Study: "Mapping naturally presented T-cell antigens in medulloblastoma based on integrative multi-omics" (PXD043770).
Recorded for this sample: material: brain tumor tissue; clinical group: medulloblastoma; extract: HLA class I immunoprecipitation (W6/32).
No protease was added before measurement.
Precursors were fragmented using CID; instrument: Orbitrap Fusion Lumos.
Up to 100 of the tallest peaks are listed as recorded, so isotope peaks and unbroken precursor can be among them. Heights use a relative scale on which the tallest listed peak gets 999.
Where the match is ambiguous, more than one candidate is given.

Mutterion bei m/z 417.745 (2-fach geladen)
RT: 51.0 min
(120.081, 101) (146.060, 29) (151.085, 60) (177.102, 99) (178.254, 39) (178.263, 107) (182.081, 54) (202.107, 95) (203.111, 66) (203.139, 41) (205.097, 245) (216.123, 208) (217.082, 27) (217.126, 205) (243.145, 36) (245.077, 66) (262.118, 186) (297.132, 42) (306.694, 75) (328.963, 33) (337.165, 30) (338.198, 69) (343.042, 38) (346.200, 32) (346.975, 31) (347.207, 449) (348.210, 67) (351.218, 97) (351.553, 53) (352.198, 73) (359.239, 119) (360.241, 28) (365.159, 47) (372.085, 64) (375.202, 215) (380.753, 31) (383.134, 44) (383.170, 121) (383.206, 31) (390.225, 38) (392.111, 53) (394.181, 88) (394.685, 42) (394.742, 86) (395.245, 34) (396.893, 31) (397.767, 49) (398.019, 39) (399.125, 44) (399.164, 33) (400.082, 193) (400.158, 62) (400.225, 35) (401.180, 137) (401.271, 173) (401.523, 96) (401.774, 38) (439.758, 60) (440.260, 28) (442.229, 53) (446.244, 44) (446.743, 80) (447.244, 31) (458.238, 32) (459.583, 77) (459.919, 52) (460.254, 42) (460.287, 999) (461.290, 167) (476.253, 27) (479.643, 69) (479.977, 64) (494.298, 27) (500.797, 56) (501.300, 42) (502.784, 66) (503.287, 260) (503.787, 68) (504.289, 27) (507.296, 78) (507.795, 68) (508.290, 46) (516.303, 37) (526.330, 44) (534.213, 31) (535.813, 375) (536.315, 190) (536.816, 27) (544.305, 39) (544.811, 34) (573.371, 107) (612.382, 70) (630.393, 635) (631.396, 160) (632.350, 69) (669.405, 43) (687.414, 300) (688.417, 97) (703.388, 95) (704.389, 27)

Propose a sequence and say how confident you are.
FGGLTRAL [99%]

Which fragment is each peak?
203.14 → y2
359.24 → y3
460.29 → y4
573.37 → y5
630.39 → y6
687.41 → y7
205.10 → b2
262.12 → b3
375.20 → b4
476.25 → b5
632.35 → b6
703.39 → b7
352.20 → b7(2+)
612.38 → y6-H2O
306.69 → y6-H2O(2+)
669.41 → y7-H2O
458.24 → b5-H2O
177.10 → a2
347.21 → a4
120.08 → F immonium
348.21 → a4 isotope
360.24 → y3 isotope
461.29 → y4 isotope
631.40 → y6 isotope
688.42 → y7 isotope
704.39 → b7 isotope

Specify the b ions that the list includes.
b2, b3, b4, b5, b6 and b7.